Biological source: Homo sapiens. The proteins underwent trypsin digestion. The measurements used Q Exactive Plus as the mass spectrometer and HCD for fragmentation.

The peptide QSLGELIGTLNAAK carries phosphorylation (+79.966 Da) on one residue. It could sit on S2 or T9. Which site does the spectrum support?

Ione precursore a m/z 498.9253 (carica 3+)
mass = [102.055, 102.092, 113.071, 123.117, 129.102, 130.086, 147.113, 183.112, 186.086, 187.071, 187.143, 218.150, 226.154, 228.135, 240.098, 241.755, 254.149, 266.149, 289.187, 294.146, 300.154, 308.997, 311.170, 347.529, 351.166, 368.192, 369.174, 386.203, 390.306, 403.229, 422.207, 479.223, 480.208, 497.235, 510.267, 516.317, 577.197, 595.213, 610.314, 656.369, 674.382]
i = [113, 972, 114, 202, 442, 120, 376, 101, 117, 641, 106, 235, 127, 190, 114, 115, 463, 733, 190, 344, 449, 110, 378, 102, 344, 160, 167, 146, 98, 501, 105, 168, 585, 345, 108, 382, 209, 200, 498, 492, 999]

A modification at S2 accounts for b5 at 595.213 and y7 at 674.382, whereas one at T9 does not. The modification is located at S2, i.e. QS[Phospho]LGELIGTLNAAK.

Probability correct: 99%
What each peak is: y7 (674.382), internal GE (187.071), y4 (403.229), b6-H3PO4 (610.314), y7-H2O (656.369), internal LGE (300.154), y1-H2O (129.102), y5 (516.317), b3-H3PO4 (311.170), y1 (147.113), b5-H3PO4 (497.235), y2 (218.150), b5-H2O (577.197), b5 (595.213), y3 (289.187), internal LN (228.135), b4-H3PO4 (368.192), y4-NH3 (386.203), y1-NH3 (130.086), internal NA (186.086), imm E (102.055)